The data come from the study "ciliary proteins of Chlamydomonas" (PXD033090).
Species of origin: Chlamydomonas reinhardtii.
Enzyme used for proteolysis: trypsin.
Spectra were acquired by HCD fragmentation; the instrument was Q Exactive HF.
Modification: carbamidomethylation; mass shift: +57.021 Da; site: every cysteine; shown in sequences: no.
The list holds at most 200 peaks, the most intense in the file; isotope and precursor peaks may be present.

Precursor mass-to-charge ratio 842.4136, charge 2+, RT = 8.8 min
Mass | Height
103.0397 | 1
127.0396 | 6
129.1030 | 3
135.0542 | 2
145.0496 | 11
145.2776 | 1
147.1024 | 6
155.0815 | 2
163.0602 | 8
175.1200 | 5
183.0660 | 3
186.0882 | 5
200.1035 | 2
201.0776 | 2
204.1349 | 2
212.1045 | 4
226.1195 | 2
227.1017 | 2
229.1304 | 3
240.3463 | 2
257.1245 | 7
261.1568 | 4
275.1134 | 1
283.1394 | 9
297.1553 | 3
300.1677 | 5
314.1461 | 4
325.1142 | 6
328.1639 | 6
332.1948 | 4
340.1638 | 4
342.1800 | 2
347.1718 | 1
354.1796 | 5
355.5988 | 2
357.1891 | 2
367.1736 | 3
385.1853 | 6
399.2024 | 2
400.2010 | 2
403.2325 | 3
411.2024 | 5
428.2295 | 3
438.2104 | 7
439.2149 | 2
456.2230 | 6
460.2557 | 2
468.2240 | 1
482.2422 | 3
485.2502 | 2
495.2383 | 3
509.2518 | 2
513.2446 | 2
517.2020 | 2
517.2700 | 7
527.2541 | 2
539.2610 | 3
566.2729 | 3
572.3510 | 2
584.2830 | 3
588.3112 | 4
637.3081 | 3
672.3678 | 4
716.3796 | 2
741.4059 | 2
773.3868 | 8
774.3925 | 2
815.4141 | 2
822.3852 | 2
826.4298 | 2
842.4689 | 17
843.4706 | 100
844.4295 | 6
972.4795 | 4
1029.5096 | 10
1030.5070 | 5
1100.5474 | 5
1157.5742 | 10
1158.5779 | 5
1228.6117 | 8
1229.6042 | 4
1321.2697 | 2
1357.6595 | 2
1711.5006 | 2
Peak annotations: 129.1030 [y1-H2O]; 186.0882 [b3]; 200.1035 [int(GAA)]; 204.1349 [y2]; 229.1304 [a4]; 257.1245 [b4]; 261.1568 [y3]; 300.1677 [a5]; 328.1639 [b5]; 332.1948 [y4]; 357.1891 [a6]; 367.1736 [b6-H2O]; 385.1853 [b6]; 403.2325 [y5]; 428.2295 [a7]; 438.2104 [b7-H2O]; 439.2149 [b7-H2O isotope]; 456.2230 [b7]; 460.2557 [y6]; 509.2518 [b8-H2O]; 517.2700 [y7]; 527.2541 [b8]; 566.2729 [b9-H2O]; 584.2830 [b9]; 588.3112 [y8]; 637.3081 [b10-H2O]; 716.3796 [y10]; 773.3868 [y11]; 774.3925 [y11 isotope]; 822.3852 [b13-H2O]; 844.4295 [y12]; 972.4795 [y14]; 1029.5096 [y15]; 1030.5070 [y15 isotope]; 1100.5474 [y16]; 1157.5742 [y17]; 1158.5779 [y17 isotope]; 1228.6117 [y18]; 1229.6042 [y18 isotope]
Best candidate: AGGAAGAAGAGGAAGGAAGGAAGGK
Posterior probability: 0.99
Not ruled out: none
Monoisotopic mass: 1682.8085 Da | Backbone bonds with an ion: 19 of 24 | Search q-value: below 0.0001 | Protein match: Flagellar associated protein (CHLRE_12g536600v5, A0A2K3D574) | Position in protein: 1780-1804 | Order not fixed by the main ion series: A1-G3, G12-A13, G16-A17, G24-K25